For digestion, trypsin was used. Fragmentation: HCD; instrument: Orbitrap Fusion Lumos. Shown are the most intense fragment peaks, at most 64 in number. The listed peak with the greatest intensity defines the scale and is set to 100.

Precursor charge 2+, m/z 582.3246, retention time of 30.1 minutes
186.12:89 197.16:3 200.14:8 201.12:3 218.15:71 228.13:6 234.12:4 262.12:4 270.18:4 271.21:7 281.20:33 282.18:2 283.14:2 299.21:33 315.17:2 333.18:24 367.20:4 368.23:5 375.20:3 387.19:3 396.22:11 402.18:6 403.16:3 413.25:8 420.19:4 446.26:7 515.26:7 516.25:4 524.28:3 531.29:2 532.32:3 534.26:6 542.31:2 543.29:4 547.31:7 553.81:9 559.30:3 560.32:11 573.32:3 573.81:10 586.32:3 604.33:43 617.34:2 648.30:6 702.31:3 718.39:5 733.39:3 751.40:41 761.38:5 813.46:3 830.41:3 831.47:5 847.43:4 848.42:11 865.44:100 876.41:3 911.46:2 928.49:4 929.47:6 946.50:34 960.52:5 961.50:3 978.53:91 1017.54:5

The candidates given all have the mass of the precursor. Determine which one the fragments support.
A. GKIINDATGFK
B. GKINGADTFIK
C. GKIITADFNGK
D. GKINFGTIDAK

Answer: D

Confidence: firm
Annotation: b2 at 186.12, y2-H2O at 200.14, y2-NH3 at 201.12, y2 at 218.15, internal IN at 228.13, internal NF-CO at 234.12, internal NF at 262.12, a3 at 271.21, b3-H2O at 281.20, b3-NH3 at 282.18, b3 at 299.21, y3-H2O at 315.17, y3 at 333.18, y7-H2O^2+ at 367.20, internal INF at 375.20, internal GTID at 387.19, b4-NH3 at 396.22, b4 at 413.25, internal NFGT at 420.19, y4 at 446.26, a5 at 532.32, b5-H2O at 542.31, b5-NH3 at 543.29, y5 at 547.31, y10^2+ at 553.81, b5 at 560.32, precursor-H2O^2+ at 573.32, precursor-NH3^2+ at 573.81, y6-H2O at 586.32, y6 at 604.33, b6 at 617.34, b7 at 718.39, y7-H2O at 733.39, y7 at 751.40, b8-H2O at 813.46, b8 at 831.47, y8-H2O at 847.43, y8-NH3 at 848.42, y8 at 865.44, b9-H2O at 928.49, b9-NH3 at 929.47, b9 at 946.50, y9-H2O at 960.52, y9-NH3 at 961.50, y9 at 978.53, b10 at 1017.54